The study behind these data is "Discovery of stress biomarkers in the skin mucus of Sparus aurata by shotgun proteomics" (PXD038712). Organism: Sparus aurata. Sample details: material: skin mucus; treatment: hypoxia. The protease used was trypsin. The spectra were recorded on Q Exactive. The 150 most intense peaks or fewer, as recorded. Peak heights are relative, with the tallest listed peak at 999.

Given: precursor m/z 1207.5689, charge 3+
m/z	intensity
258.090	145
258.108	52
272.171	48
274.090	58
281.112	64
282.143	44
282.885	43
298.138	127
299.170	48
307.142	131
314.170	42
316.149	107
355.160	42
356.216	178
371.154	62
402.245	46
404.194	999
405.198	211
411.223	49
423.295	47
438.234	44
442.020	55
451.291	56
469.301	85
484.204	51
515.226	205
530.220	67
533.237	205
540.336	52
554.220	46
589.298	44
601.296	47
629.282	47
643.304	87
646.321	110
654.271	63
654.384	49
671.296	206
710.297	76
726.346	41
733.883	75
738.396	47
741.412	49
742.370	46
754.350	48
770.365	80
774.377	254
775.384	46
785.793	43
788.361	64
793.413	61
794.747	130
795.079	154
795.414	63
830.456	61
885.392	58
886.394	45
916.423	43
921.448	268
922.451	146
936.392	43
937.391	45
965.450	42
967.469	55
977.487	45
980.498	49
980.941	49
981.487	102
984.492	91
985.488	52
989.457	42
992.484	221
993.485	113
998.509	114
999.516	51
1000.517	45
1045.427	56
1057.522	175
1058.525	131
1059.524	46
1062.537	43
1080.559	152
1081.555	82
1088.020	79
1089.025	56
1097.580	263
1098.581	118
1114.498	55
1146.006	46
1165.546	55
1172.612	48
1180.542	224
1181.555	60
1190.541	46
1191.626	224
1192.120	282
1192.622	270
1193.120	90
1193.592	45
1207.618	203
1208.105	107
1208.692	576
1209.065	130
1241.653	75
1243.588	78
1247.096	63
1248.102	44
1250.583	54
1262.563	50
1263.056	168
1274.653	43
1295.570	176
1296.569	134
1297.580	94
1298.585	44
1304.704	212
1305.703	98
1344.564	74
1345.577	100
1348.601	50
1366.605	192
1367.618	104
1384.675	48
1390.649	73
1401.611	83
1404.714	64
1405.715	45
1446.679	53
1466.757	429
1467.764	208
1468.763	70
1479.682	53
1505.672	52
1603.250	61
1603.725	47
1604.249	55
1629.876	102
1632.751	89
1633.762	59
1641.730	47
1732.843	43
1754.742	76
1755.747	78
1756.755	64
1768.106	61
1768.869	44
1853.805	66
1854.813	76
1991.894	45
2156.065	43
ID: ELLIANSQEVPSGESNVVDC(+57.02)LADGMAFGALEPC(+57.02)K, confident, 99%
Modified residues: carbamidomethylation on C20 and carbamidomethylation on C33; Theoretical neutral mass: 3619.6844 Da; Mass error: +0.1 ppm; Share of listed intensity explained: 42%; Backbone bonds with an ion: 20 of 33; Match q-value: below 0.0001; Protein match: Poly [ADP-ribose] polymerase (PARP1, A0A671XE96); Residues: 260-293; Taxon: Sparus aurata; Residues the ladder does not order: E1-L3, Q8-E9, P11-V17, D19-C20, G24-M25, G28-A29, C33-K34
Ion assignments:
258.090,PC(+57.02) internal
258.108,QE internal
299.170,IAN internal
307.142,y2
314.170,VVD internal
356.216,b3
371.154,PSGE internal
404.194,y3
405.198,y3 iso1
411.223,ALEP internal
451.291,b4-H2O
469.301,b4
515.226,y4-H2O
533.237,y4
540.336,b5
646.321,y5
654.384,b6
741.412,b7
774.377,y7
775.384,y7 iso1
921.448,y8
922.451,y8 iso1
980.498,b9-H2O
981.487,b9-NH3
992.484,y9
993.485,y9 iso1
998.509,b9
999.516,b9 iso1
1000.517,b9 iso2
1080.559,b10-NH3
1081.555,b10-NH3 iso1
1097.580,b10
1098.581,b10 iso1
1180.542,y11
1181.555,y11 iso1
1262.563,y24++
1295.570,y12
1296.569,y12 iso1
1297.580,y12 iso2
1298.585,y12 iso3
1348.601,y13-H2O
1366.605,y13
1367.618,y13 iso1
1479.682,y14
1754.742,y16
1755.747,y16 iso1
1756.755,y16 iso2
1853.805,y17
1854.813,y17 iso1